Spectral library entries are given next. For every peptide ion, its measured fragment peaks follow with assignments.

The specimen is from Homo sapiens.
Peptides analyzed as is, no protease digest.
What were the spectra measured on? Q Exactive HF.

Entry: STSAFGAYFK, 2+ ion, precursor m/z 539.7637
BEGIN PEAKS
- 84.045 / 108
- 84.081 / 202 imm. K-NH3
- 86.097 / 1000
- 88.022 / 80
- 101.071 / 84
- 102.055 / 52
- 116.071 / 244
- 120.081 / 436 imm. F
- 127.087 / 66
- 128.107 / 153
- 129.102 / 347 y1-H2O
- 130.086 / 79 y1-NH3
- 131.081 / 143
- 136.075 / 214 imm. Y
- 141.065 / 59
- 143.081 / 278
- 145.097 / 103
- 147.112 / 150 y1
- 153.139 / 109
- 159.076 / 193
- 161.092 / 223 a2
- 166.086 / 396
- 167.055 / 107
- 171.076 / 160 b2-H2O
- 171.149 / 86
- 173.092 / 79
- 173.128 / 371
- 175.119 / 64
- 183.112 / 194
- 185.164 / 76
- 189.087 / 160 b2
- 199.180 / 77
- 201.123 / 314
- 240.097 / 72
- 240.133 / 56
- 253.118 / 423
- 254.149 / 124
- 258.108 / 111 b3-H2O
- 294.181 / 85 y2
- 299.061 / 104
- 300.061 / 192
- 301.058 / 249
- 329.143 / 52 b4-H2O
- 333.194 / 98
- 361.026 / 58
- 416.257 / 104
- 417.036 / 84
- 418.031 / 97
- 457.244 / 61 y3
- 529.344 / 139
- 585.303 / 123 y5
- 614.314 / 105
- 692.415 / 262
- 713.380 / 70
- 732.368 / 178 y6
- 803.410 / 62 y7
- 804.457 / 65
- 805.458 / 97
- 807.431 / 180
- 820.487 / 69
- 876.487 / 178
- 890.441 / 191 y8
- 920.528 / 78
- 977.544 / 89
END PEAKS
Estimated probability: 99%

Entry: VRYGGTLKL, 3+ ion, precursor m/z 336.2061
BEGIN PEAKS
- 70.066 / 67
- 71.485 / 47
- 72.081 / 839 imm. V
- 74.061 / 197 imm. T
- 81.070 / 61
- 84.045 / 61
- 84.081 / 300 imm. K-NH3
- 86.097 / 598 imm. L/I
- 88.022 / 60
- 102.092 / 223
- 120.081 / 236 b2-NH3++
- 123.117 / 221
- 129.102 / 1000
- 130.086 / 35
- 131.081 / 36
- 132.102 / 99 y1
- 136.076 / 476 imm. Y
- 140.143 / 64
- 143.094 / 58
- 147.112 / 61
- 166.086 / 47
- 171.125 / 154
- 184.132 / 33
- 185.102 / 42
- 187.144 / 32 y3++
- 193.138 / 310
- 200.152 / 35
- 202.107 / 205
- 215.152 / 46
- 223.063 / 35
- 224.637 / 46
- 239.150 / 321 b2-NH3
- 242.186 / 105 y2-H2O
- 243.146 / 38
- 256.175 / 183 b2
- 257.175 / 56 y5-H2O++
- 260.196 / 274 y2
- 268.176 / 36
- 284.185 / 35
- 285.685 / 37 y6-H2O++
- 294.666 / 48
- 302.197 / 52
- 312.714 / 55
- 330.203 / 100 precursor-H2O+++
- 341.243 / 41
- 345.237 / 44
- 351.207 / 60
- 363.674 / 49
- 373.280 / 108 y3
- 391.245 / 34 a3
- 405.186 / 78
- 438.257 / 74 b8++
- 445.265 / 131 y8-H2O++
- 454.273 / 56 y8++
- 476.262 / 95 b4
- 505.285 / 52 a5
- 533.282 / 109 b5
- 541.345 / 86
- 570.358 / 36 y6-H2O
- 585.374 / 51
- 602.337 / 37
- 620.348 / 69
- 630.334 / 82
- 648.342 / 80
END PEAKS
Estimated probability: 99%